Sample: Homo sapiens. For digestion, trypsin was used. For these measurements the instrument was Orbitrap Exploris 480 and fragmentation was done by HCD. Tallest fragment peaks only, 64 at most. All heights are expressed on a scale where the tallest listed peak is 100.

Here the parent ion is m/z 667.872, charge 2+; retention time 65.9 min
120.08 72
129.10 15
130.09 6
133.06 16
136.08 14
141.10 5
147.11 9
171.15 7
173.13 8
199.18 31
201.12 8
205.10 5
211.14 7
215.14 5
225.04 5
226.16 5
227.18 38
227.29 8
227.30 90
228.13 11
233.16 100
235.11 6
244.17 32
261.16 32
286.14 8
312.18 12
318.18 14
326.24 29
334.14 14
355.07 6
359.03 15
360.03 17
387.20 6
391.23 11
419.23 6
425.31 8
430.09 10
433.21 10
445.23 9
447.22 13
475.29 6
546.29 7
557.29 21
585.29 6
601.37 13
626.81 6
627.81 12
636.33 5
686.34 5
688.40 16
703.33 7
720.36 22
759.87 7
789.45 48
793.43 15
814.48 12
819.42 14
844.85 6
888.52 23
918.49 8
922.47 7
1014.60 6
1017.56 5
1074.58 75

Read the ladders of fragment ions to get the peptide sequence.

A precursor at m/z 667.872 with charge 2+ means a neutral mass of 1333.729 Da.

For the y series, read from the C-terminus and start from water plus a proton (19.018):
y1 147.11: +128.09 = K
y2 244.17: +97.06 = P
y3 391.23: +147.06 = F
y5 601.37: +210.14 = perhaps L/I + P (order unknown)
y6 688.40: +87.03 = S
y7 789.45: +101.05 = T
y8 888.52: +99.07 = V
y9 1017.56: +129.04 = E
y10 1074.58: +57.02 = G
MH+ exceeds the last y ion by 260.16, corresponding to perhaps F + L/I (order unknown)

b series, read from the N-terminus, beginning at a proton (1.007):
b2 261.16: +260.15 = perhaps F + L/I (order unknown)
b3 318.18: +57.02 = G
b4 447.22: +129.04 = E
b5 546.29: +99.07 = V

From these steps alone: [260.15 Da]GEVTS[210.14 Da]FPK.

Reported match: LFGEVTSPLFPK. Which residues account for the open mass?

LF accounts for the 260.15 gap (calc. 260.152).
PL accounts for the 210.14 gap (calc. 210.137).
The whole peptide comes to 1333.728 Da, against 1333.729 measured.

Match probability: 0.99
Peak assignments:
* 120.08 = F immonium
* 129.10 = y(1)-18
* 130.09 = y(1)-17
* 147.11 = y(1)
* 173.13 = internal VT-28
* 201.12 = internal VT
* 205.10 = internal FG
* 211.14 = internal PL
* 226.16 = y(2)-18
* 233.16 = a(2)
* 244.17 = y(2)
* 261.16 = b(2)
* 286.14 = internal GEV
* 318.18 = b(3)
* 334.14 = internal FGE
* 391.23 = y(3)
* 419.23 = a(4)
* 433.21 = internal FGEV
* 447.22 = b(4)
* 546.29 = b(5)
* 601.37 = y(5)
* 688.40 = y(6)
* 789.45 = y(7)
* 888.52 = y(8)
* 1017.56 = y(9)
* 1074.58 = y(10)